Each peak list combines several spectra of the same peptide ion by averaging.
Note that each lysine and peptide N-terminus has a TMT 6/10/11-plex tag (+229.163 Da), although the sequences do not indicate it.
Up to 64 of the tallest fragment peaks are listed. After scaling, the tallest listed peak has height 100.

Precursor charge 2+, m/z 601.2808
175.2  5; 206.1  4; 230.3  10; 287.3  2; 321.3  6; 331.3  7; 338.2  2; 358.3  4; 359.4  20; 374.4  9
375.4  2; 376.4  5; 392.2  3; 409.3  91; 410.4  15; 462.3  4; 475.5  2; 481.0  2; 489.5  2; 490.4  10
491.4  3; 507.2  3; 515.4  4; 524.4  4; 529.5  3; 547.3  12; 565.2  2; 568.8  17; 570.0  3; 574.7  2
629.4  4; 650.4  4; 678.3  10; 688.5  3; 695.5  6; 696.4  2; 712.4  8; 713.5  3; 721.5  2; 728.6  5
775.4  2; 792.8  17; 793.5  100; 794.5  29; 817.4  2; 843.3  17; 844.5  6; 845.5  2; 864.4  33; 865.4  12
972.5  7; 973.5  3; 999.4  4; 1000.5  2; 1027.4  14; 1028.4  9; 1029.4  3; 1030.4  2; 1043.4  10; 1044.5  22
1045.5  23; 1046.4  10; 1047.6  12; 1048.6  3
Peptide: EMGMDAYR [very high]
Modified residues: only the fixed ones
Matched intensity: 66%
Matched peaks:
m/z 175.2: y1
m/z 338.2: y2
m/z 409.3: y3
m/z 524.4: y4
m/z 712.4: y6
m/z 843.3: y7
m/z 359.4: b1
m/z 490.4: b2
m/z 547.3: b3
m/z 678.3: b4
m/z 793.5: b5
m/z 864.4: b6
m/z 1027.4: b7
m/z 392.2: y3-NH3
m/z 507.2: y4-NH3
m/z 775.4: b5-H2O
m/z 331.3: a1
m/z 462.3: a2
m/z 650.4: a4
m/z 999.4: a7
m/z 410.4: y3 iso1
m/z 491.4: b2 iso1
m/z 713.5: y6 iso1
m/z 794.5: b5 iso1
m/z 844.5: y7 iso1
m/z 865.4: b6 iso1
m/z 1028.4: b7 iso1

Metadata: The sample derives from Zea mays. How were the ions fragmented? By CID. Fragment masses are of low resolution, good to about 0.5 m/z.